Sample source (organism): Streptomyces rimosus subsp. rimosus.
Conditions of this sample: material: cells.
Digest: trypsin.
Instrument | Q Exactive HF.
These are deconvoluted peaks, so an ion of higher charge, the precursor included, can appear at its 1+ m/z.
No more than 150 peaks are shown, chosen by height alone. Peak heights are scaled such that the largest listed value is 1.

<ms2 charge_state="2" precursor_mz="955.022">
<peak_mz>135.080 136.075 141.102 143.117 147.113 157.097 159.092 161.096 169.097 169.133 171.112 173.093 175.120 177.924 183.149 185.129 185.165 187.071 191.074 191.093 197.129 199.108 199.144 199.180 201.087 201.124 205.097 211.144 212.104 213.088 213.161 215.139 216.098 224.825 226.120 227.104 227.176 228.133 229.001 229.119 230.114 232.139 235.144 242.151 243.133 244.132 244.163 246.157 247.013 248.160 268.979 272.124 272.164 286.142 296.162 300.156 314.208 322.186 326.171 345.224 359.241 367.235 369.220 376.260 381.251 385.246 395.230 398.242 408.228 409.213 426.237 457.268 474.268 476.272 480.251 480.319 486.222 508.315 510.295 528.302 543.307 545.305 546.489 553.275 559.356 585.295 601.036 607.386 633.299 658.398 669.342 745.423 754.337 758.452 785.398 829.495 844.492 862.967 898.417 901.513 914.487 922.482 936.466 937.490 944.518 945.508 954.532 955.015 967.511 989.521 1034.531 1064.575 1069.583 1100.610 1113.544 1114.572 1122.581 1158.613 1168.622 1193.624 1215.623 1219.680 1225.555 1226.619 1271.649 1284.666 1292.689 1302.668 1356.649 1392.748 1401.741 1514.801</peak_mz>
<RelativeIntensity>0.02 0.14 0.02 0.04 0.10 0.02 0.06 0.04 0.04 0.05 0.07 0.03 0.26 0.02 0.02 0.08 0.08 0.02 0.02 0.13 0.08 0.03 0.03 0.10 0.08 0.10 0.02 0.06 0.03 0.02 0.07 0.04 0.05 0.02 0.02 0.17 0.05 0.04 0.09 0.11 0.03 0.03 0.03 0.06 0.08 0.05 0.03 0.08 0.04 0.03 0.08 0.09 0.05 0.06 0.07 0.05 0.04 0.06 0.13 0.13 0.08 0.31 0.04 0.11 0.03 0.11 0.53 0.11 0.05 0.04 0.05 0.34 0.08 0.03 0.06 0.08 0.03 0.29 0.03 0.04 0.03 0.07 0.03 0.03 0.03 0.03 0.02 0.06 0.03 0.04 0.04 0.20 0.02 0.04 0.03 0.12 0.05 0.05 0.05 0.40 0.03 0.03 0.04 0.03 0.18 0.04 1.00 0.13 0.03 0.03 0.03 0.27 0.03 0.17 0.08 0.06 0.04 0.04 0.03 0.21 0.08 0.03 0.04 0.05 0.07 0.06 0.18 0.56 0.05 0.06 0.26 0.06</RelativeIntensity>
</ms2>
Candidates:
- [-17.0265]-QIAVLVSDGVDAAQTIAVR (0.99)
Modified residues: cyclisation to pyroglutamate on the N-terminus
Calculated mass: 1908.0316 Da
Order not fixed by the main ion series: Q1-A3, G9-V10, A13-Q14, T15-I16, A17-V18
Annotated peaks: 175.120 -> y1, 345.224 -> y3, 559.356 -> y5, 758.452 -> y7, 829.495 -> y8, 944.518 -> y9, 1100.610 -> y11, 1215.623 -> y12, 1302.668 -> y13, 1401.741 -> y14, 296.162 -> b3, 395.230 -> b4, 508.315 -> b5, 607.386 -> b6, 1284.666 -> y13-H2O, 197.129 -> a2, 367.235 -> a4, 480.319 -> a5, 272.124 -> int. DGV, 286.142 -> int. VDA, 385.246 -> int. TIAV